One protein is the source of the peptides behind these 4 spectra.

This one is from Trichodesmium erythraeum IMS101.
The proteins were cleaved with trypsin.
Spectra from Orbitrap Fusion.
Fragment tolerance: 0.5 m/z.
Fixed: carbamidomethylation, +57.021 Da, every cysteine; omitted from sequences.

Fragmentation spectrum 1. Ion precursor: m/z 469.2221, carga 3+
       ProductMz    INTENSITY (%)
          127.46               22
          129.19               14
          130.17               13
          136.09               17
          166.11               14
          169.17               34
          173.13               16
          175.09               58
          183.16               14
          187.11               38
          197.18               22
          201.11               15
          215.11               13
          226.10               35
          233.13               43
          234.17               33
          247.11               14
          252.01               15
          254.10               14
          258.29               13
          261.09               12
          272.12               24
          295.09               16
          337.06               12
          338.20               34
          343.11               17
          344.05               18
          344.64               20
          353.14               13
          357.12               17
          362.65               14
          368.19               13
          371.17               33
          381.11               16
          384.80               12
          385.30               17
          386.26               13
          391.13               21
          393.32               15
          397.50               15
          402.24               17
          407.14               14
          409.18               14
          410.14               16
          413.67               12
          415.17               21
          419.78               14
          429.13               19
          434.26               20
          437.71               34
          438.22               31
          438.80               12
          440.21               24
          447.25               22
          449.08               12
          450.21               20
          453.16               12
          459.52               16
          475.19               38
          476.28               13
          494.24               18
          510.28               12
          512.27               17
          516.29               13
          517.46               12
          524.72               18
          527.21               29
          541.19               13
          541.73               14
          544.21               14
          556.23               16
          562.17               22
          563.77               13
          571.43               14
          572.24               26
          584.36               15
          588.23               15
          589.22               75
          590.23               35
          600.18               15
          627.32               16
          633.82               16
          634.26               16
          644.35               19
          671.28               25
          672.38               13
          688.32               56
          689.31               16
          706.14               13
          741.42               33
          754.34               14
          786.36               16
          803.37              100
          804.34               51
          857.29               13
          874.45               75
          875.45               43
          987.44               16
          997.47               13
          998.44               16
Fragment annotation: y1 = 175.09, y2 = 338.20, y3 = 475.19, y4 = 589.22, y5 = 688.32, y6 = 803.37, y6++ = 402.24, y7 = 874.45, y7++ = 437.71, y8 = 987.44, y8++ = 494.24, b2 = 173.13, b3 = 272.12, b8++ = 409.18, y4-NH3 = 572.24, y5-NH3 = 671.28, b3-H2O = 254.10, imm(Y) = 136.09, y3 13C = 476.28, y4 13C = 590.23, y5-NH3 13C = 672.38, y5 13C = 689.31, y6 13C = 804.34, y7 13C = 875.45
Best candidate: GDVM(ox)LADVNHYR, confident, 99%

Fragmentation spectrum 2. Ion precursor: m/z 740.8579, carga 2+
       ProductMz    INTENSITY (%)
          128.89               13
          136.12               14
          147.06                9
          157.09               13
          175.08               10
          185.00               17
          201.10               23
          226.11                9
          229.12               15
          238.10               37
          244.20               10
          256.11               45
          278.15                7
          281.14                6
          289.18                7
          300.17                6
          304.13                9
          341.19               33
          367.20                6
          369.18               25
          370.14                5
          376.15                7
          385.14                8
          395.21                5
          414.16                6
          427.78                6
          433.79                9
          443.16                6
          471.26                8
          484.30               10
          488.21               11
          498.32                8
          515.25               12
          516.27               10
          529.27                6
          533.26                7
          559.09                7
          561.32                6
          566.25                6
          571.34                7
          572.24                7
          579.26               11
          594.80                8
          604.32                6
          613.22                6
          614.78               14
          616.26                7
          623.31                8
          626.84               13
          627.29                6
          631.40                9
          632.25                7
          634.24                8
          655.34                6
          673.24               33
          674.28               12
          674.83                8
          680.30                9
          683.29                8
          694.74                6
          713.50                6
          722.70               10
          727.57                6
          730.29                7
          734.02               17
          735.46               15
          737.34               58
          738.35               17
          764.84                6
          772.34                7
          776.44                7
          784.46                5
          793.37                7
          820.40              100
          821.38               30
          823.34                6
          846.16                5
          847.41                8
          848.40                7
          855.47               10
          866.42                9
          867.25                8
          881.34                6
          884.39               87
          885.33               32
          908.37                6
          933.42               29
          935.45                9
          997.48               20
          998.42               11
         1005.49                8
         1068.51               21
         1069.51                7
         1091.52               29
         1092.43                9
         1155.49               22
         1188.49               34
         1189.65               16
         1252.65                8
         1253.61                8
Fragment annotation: y1 = 175.08, y2 = 304.13, y4 = 579.26, y5 = 680.30, y6 = 737.34, y6++ = 369.18, y7 = 884.39, y8 = 997.48, y9 = 1068.51, y10 = 1155.49, y11 = 1252.65, y11++ = 626.84, b2 = 229.12, b5 = 484.30, y1-H2O = 157.09, y4-H2O = 561.32, y7-H2O = 866.42, b4-H2O = 395.21, a2 = 201.10, a4 = 385.14, y6 13C = 738.35, y7 13C = 885.33, y8 13C = 998.42, y9 13C = 1069.51
Best candidate: VEPSAIFGTQM(ox)ER, confident, 99%

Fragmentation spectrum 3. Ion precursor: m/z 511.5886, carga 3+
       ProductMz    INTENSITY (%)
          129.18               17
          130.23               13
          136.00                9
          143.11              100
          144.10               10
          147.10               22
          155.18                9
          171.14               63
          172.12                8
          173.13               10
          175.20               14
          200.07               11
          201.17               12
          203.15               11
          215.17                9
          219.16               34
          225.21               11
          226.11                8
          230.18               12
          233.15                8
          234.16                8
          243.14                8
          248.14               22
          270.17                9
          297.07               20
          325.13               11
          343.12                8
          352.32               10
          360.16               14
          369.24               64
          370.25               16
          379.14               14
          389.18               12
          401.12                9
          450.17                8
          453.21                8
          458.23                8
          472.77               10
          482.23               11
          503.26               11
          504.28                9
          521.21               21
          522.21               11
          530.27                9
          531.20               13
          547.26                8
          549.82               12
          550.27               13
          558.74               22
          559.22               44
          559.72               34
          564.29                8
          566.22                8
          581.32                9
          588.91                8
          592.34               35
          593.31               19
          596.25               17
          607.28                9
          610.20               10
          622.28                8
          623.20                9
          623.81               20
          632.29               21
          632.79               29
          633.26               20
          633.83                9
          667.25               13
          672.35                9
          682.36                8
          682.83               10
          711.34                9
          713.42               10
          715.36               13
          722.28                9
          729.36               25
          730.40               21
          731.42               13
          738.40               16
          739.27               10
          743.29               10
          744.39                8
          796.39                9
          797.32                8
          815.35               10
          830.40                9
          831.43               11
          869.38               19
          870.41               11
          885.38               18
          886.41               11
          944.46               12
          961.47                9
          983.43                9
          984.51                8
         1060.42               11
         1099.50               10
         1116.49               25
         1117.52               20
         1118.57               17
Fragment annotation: y1 = 147.10, y2 = 248.14, y3 = 379.14, y4 = 450.17, y5 = 521.21, y6 = 592.34, y7 = 729.36, y8 = 830.40, y9 = 944.46, y9++ = 472.77, y10++ = 530.27, y11 = 1116.49, y11++ = 559.22, y12++ = 632.29, b2 = 171.14, b3 = 270.17, b7++ = 352.32, y2-H2O = 230.18, y5-H2O = 503.26, a2 = 143.11, y11 13C = 1117.52
Best candidate: AVVFGDNTHAAAMTK, confident, 99%

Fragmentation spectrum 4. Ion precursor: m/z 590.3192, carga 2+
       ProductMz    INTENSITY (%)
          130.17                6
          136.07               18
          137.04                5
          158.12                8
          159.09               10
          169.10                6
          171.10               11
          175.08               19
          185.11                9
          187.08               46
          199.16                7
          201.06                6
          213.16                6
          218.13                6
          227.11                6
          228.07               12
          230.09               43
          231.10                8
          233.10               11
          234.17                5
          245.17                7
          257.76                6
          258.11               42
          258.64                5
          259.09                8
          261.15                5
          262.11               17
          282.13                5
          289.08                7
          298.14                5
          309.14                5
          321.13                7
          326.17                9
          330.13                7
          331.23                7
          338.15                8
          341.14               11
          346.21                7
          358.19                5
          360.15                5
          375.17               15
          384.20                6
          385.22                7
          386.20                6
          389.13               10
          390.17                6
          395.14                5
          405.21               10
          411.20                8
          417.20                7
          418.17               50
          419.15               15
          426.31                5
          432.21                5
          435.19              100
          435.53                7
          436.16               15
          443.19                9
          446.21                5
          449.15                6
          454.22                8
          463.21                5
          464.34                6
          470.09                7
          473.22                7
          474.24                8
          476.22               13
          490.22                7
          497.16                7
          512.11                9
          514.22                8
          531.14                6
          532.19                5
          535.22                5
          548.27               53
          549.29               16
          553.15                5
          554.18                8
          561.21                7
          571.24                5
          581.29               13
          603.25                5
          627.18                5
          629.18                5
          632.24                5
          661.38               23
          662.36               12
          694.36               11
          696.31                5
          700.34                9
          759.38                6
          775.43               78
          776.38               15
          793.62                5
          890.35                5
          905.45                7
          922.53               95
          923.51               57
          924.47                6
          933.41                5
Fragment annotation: y1 = 175.08, y2 = 338.15, y3 = 435.19, y4 = 548.27, y5 = 661.38, y6 = 775.43, y7 = 922.53, b2 = 258.11, b3 = 405.21, b5 = 632.24, y1-NH3 = 158.12, y2-NH3 = 321.13, y3-H2O = 417.20, y3-NH3 = 418.17, y7-NH3 = 905.45, a2 = 230.09, precursor-H2O++ = 581.29, imm(Y) = 136.07, imm(W) = 159.09, y3-NH3 13C = 419.15, y4 13C = 549.29, y5 13C = 662.36, y6 13C = 776.38, y7 13C = 923.51
Best candidate: AWFNLIPYR, confident, 99%

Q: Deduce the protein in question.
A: Light-independent protochlorophyllide reductase subunit B (chlB, Q10Y17).

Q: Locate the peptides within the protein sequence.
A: GDVMLADVNHYR (117-128), AWFNLIPYR (215-223), AVVFGDNTHAAAMTK (303-317), VEPSAIFGTQMER (368-380).

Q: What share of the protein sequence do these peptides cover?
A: Sequence coverage is 10% (49 of 508 residues).